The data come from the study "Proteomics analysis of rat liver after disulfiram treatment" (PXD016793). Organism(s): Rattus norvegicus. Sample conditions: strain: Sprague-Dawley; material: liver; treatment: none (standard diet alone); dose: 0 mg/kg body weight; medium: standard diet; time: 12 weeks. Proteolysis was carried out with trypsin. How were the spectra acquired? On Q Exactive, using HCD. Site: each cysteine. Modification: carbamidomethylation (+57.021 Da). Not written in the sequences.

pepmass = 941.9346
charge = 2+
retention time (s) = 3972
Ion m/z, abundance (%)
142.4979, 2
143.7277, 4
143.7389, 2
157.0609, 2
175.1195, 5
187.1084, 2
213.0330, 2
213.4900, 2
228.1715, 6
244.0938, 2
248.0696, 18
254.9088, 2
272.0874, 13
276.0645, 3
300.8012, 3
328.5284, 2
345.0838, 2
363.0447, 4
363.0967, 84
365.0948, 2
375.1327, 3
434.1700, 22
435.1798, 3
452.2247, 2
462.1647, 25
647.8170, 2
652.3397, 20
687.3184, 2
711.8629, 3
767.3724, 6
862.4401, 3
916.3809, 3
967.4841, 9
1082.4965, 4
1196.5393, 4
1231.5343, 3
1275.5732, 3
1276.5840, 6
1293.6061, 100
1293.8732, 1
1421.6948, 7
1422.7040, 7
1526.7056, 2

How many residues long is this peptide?
16 residues in total.

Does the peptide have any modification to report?
None to report.

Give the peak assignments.
175.1195 y1 +R, 452.2247 y3 +YN, 652.3397 y5 +SL, 767.3724 y6 +D, 967.4841 y8 +TV, 1293.6061 y11 +PND, 1421.6948 y12 +K, 248.0696 b2 +SC, 363.0967 b3 +D, 462.1647 b4 +V, 687.3184 b6 +KP, 916.3809 b8 +ND, 1231.5343 b11 +TVD, 1276.5840 y11-NH3, 345.0838 b3-H2O, 434.1700 a4, 228.1715 int VK, 276.0645 int CD, 375.1327 int CDV, 1422.7040 y12 iso1

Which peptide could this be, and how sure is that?
SCDVKPNDTVDSLYNR
Probability correct: 99%

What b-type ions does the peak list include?
b2, b3, b4, b6, b8 and b11.

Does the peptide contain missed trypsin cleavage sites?
Zero missed sites.